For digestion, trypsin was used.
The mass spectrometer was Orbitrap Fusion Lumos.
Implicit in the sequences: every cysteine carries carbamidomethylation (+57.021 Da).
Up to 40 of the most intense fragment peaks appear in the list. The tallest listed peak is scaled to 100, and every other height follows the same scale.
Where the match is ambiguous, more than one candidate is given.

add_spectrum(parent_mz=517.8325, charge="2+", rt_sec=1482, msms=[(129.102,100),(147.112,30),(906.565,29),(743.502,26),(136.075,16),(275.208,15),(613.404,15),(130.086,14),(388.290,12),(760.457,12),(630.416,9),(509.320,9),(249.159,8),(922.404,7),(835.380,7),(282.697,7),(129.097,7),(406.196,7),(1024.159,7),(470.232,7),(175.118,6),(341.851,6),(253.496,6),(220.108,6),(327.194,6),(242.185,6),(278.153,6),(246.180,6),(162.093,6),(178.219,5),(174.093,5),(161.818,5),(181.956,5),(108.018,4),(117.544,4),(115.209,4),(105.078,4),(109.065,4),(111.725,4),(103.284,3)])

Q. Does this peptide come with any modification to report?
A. Negative.

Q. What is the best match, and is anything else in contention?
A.
* KYIELIKK (prob. 99%)

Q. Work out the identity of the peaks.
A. y1-H2O+ 129.102 | y1-NH3+ 130.086 | immonium Y 136.075 | y1+ 147.112 | int(IK) 242.185 | y2+ 275.208 | y3+ 388.290 | int(YIE) 406.196 | p-NH3++ 509.320 | y5+ 630.416 | y6+ 743.502 | b6+ 760.457 | y7+ 906.565